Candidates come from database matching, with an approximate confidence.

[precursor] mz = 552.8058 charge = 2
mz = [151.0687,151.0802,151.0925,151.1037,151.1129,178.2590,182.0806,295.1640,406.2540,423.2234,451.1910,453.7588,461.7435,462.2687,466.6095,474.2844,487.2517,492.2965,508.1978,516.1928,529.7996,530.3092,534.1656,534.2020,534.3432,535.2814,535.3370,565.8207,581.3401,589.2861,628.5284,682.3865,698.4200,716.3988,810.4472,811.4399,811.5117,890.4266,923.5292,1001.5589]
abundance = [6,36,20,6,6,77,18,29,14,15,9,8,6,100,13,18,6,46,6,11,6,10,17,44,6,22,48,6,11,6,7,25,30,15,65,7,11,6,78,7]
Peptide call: DPVRLTQLY (0.99)
Mods: none; Elemental formula: C50H81N13O15; Calculated mass: 1103.5975 Da; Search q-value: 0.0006; Observed mass: 1103.597 Da
Assignments: 182.0806 = y1, 295.1640 = y2, 423.2234 = y3, 453.7588 = b8-NH3++, 462.2687 = b8++, 581.3401 = b5, 682.3865 = b6, 810.4472 = b7, 923.5292 = b8

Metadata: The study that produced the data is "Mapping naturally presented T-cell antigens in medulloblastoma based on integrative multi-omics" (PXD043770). The sample was prepared from Homo sapiens. Conditions of this sample: material: brain tumor tissue; clinical group: medulloblastoma; extract: HLA class I immunoprecipitation (W6/32). Undigested sample; no protease applied. Setup: Orbitrap Fusion Lumos, CID.